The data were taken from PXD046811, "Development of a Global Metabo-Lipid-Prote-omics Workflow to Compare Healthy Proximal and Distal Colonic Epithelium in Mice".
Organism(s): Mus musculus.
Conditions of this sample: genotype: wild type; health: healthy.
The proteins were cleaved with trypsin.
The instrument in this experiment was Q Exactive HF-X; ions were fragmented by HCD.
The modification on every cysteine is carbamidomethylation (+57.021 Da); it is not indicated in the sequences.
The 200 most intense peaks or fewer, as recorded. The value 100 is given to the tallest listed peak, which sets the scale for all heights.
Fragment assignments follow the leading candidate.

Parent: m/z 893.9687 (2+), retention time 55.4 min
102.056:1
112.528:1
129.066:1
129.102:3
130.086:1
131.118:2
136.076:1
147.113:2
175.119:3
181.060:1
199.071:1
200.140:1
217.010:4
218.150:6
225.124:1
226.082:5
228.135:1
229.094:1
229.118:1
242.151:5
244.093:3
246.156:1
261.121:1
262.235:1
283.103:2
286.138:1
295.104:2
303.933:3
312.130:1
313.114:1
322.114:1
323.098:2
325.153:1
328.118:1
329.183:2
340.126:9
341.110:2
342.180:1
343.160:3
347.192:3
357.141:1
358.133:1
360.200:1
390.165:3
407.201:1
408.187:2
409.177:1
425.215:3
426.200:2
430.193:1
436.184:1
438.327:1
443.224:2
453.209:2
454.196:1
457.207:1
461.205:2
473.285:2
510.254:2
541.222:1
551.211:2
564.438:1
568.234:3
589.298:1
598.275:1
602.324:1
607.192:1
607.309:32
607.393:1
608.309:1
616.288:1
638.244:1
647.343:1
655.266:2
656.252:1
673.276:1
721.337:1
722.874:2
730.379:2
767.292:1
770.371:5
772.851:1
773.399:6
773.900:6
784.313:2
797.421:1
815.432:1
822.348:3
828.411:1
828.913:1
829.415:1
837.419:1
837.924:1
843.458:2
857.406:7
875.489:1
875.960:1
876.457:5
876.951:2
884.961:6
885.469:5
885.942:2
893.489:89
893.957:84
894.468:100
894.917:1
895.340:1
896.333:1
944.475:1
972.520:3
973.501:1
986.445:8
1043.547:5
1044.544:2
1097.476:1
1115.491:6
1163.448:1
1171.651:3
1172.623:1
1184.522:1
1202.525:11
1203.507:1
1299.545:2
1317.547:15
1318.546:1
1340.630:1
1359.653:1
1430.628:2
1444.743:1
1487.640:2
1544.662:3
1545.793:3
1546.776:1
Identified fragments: E immonium = 102.056; y_1 = 175.119; b_2-17 = 225.124; b_2 = 242.151; y_2 = 246.156; int. EKA = 329.183; y_3 = 360.200; y_4 = 473.285; b_6-18 = 598.275; y_5 = 602.324; b_6 = 616.288; y_13(2+) = 722.874; y_6 = 730.379; y_14(2+) = 773.399; y_14(2+) M+1 = 773.900; b_8-18 = 797.421; b_8 = 815.432; y_15-18(2+) = 828.411; y_15-18(2+) M+1 = 828.913; y_15-18(2+) M+2 = 829.415; y_15(2+) = 837.419; y_15(2+) M+1 = 837.924; y_7 = 843.458; parent-18(2+) = 884.961; parent-18(2+) M+1 = 885.469; b_9 = 944.475; y_8 = 972.520; y_9 = 1043.547; y_9 M+1 = 1044.544; y_10 = 1171.651; y_13 = 1444.743; y_14 = 1545.793
Best candidate: LQTGSEKAELQELNAR (very high)
Modifications: none; Precursor error: +0.4 ppm; Matched intensity: 13%; Backbone bonds with an ion: 13 of 15; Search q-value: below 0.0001; Protein: Synemin (Synm, Q70IV5); Position in protein: 6-21; Neutral mass: 1785.923 Da; Order taken from the database: G4-E6